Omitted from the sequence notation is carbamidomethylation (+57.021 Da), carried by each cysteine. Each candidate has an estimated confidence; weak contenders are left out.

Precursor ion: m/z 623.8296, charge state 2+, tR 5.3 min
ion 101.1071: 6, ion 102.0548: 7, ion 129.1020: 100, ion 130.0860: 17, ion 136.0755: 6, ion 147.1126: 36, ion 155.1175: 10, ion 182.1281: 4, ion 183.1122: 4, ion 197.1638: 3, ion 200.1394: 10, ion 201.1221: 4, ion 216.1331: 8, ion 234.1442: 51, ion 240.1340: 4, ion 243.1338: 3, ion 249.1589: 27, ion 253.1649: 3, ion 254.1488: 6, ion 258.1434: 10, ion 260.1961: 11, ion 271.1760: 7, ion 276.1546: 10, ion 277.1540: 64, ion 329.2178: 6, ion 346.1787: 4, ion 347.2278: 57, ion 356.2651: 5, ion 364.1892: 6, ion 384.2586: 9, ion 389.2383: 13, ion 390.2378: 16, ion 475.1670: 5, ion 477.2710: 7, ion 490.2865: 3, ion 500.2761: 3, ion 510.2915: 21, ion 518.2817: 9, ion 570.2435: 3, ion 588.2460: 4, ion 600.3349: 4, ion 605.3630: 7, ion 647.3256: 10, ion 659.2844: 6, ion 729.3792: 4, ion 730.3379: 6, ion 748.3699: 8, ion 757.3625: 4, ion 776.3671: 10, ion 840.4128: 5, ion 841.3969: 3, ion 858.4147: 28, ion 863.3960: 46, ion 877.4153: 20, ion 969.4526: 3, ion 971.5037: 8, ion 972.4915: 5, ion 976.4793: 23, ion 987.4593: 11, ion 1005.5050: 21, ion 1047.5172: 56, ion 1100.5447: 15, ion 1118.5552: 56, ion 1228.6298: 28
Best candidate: AGLKEEETELK
Chance of being right: 99%
Elemental formula: C53H91N13O21; Matched intensity: 33%; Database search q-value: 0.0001; Stretches of unproven order: A1-L3
Matched peaks:
  129.1020 y1-H2O
  147.1126 y1
  858.4147 b8
  1005.5050 y8
  877.4153 y7
  130.0860 y1-NH3
  1100.5447 b10
  389.2383 y3
  260.1961 y2
  987.4593 b9
  748.3699 y6
  102.0548 immonium E
  101.1071 immonium K
  840.4128 b8-H2O
  757.3625 b7
  729.3792 a7
  969.4526 b9-H2O
  841.3969 b8-NH3
  490.2865 y4

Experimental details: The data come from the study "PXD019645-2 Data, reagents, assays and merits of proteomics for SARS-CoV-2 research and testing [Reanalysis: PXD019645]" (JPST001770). Proteolytic enzyme: trypsin. For these measurements the instrument was Orbitrap Fusion Lumos.